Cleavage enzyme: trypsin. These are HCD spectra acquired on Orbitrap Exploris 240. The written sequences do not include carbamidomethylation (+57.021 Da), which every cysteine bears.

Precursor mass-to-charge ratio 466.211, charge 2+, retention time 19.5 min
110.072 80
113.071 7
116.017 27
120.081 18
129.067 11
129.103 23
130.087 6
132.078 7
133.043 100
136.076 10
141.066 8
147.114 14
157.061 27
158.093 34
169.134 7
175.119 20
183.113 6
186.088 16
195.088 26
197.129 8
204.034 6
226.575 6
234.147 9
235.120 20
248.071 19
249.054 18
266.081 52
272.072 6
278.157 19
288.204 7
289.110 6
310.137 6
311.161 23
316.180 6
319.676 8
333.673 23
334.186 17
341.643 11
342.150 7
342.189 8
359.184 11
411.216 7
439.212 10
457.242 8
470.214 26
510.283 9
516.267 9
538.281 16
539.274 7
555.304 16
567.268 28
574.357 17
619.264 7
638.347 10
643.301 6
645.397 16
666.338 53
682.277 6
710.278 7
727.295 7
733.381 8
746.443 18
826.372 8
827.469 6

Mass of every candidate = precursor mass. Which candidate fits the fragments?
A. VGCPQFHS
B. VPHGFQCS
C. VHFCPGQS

Choice B, VPHGFQCS.

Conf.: 98%
Peaks accounted for: 266.08 = y2, 197.13 = b2, 334.19 = b3, 538.28 = b5, 666.34 = b6, 333.67 = b6^2, 826.37 = b7, 248.07 = y2-18, 316.18 = b3-18, 169.13 = a2, 510.28 = a5, 638.35 = a6, 439.21 = internal-PHGF, 470.21 = internal-HGFQ, 567.27 = internal-PHGFQ, 110.07 = Imm-H, 120.08 = Imm-F, 133.04 = Imm-C(cam)